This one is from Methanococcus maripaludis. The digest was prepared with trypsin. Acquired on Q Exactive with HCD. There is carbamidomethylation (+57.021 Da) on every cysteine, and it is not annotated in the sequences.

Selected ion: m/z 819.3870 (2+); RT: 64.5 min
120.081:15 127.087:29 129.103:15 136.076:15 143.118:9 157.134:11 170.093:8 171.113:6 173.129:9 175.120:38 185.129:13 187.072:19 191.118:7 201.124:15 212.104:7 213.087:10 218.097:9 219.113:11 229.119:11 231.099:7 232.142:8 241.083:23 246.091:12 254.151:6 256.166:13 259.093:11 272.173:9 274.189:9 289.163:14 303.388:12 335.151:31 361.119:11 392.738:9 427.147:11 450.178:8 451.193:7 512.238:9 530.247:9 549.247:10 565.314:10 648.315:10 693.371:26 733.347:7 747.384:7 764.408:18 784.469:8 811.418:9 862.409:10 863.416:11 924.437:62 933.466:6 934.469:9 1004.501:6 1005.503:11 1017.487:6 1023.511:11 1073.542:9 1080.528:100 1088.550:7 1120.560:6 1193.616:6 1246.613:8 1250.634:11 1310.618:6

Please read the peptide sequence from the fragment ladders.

Taking the precursor at m/z 819.3870 with its charge of 2+, we get a neutral mass of 1636.759 Da.

Reading the y ions from the C-terminus, with water plus a proton (19.018) as the start:
y1 175.120: +156.102 = R
y2 232.142: +57.022 = G
y3 289.163: +57.021 = G
y5 565.314: +276.151 = a gap that could be L/I + Y
y ion 693.371: +128.057 = a gap that could be Q, or A + G
y ion 764.408: +71.037 = A
y ion 924.437: +160.029 = C(+57.02)
y ion 1023.511: +99.074 = V
y ion 1080.528: +57.017 = G
y ion 1193.616: +113.088 = L/I
y ion 1250.634: +57.018 = G
From the last y ion to the intact peptide (MH+): 387.13 = residues not identified by this step

Putting the steps together: [387.13]GLGVCA[128.057][276.151]GGR. This is not a full sequence. L = Leu or Ile.

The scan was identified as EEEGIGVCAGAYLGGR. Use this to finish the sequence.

- EEE: calculated 387.128, observed 387.13
- GA: calculated 128.059, observed 128.057
- YL: calculated 276.147, observed 276.151
The whole peptide comes to 1636.752 Da, against 1636.759 measured.

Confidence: firm
Labelled peaks: {"y1": 175.12, "y2": 232.14, "y3": 289.16, "y5": 565.31, "y7": 693.37, "y8": 764.41, "y9": 924.44, "y10": 1023.51, "y11": 1080.53, "y12": 1193.62, "y13": 1250.63, "b2": 259.09, "y8-NH3": 747.38, "b2-H2O": 241.08, "b4-H2O": 427.15, "a2": 231.10, "internal GI-CO": 143.12, "internal GI": 171.11, "internal EG": 187.07, "immonium Y": 136.08}